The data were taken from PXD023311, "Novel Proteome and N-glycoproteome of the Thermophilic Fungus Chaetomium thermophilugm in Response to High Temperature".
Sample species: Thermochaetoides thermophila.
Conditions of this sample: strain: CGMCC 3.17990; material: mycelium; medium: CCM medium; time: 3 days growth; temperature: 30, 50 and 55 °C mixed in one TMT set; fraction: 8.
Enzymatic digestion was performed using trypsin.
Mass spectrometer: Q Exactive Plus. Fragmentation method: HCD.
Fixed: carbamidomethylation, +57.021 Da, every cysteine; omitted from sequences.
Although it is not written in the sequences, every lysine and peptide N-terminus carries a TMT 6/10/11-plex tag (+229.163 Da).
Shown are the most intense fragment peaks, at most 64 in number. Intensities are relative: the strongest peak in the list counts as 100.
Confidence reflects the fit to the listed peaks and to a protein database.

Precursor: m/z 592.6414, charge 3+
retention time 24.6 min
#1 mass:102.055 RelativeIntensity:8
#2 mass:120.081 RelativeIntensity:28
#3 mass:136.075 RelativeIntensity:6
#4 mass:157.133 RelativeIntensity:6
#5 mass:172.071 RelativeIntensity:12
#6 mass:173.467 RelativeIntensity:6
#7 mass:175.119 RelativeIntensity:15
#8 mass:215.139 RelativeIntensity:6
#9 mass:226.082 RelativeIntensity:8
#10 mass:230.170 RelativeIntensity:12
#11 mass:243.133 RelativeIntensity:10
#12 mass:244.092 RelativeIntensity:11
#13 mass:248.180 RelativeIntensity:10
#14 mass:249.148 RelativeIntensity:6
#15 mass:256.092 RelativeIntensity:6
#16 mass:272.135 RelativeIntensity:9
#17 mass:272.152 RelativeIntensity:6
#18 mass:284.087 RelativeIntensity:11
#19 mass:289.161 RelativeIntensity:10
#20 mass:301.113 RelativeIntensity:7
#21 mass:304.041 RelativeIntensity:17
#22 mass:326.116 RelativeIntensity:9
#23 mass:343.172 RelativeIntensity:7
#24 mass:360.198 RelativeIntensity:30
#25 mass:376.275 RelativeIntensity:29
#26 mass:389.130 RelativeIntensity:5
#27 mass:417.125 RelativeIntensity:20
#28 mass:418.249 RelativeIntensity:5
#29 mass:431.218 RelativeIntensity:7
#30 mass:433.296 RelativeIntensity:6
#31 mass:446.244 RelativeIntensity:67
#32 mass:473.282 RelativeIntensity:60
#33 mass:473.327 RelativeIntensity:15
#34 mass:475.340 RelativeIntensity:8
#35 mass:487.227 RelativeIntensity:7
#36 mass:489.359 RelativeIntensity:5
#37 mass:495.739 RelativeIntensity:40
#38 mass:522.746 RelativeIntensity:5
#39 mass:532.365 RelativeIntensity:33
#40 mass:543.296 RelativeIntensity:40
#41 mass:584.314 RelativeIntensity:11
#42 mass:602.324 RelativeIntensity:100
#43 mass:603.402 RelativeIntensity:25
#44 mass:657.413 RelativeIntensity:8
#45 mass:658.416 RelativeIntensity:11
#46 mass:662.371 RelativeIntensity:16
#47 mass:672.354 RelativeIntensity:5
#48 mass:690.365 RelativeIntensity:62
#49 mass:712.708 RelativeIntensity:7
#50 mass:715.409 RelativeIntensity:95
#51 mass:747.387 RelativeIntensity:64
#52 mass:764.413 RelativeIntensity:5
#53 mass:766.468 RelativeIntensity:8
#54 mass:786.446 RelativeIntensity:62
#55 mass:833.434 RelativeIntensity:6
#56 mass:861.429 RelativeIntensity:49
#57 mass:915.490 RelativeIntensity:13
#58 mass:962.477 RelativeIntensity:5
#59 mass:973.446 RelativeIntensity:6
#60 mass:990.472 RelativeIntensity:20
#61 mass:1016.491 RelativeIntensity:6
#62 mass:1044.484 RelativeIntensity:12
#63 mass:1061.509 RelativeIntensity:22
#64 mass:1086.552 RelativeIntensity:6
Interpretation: SEPFGNEALELANR, probability 99%
PTMs: only the fixed ones | Formula: C74[13C]4H123N20[15N]O26 | Monoisotopic mass: 1774.9053 Da | Backbone bonds with an ion: 12 of 13 | Order taken from the database: S1-E2
Ions assigned:
175.119  y1 +R
289.161  y2 +N
360.198  y3 +A
473.282  y4 +L
602.324  y5 +E
715.409  y6 +L
786.446  y7 +A
915.490  y8 +E
1086.552  y10 +GN
446.244  b2 +SE
543.296  b3 +P
690.365  b4 +F
747.387  b5 +G
861.429  b6 +N
990.472  b7 +E
1061.509  b8 +A
272.135  y2-NH3
343.172  y3-NH3
584.314  y5-H2O
672.354  b4-H2O
973.446  b7-NH3
1044.484  b8-NH3
418.249  a2
662.371  a4
833.434  a6
962.477  a7
172.071  int. GN
215.139  int. LE-CO
226.082  int. NE-H2O
243.133  int. LE
244.092  int. NE
301.113  int. GNE
102.055  imm E
120.081  imm F
230.170  whole tag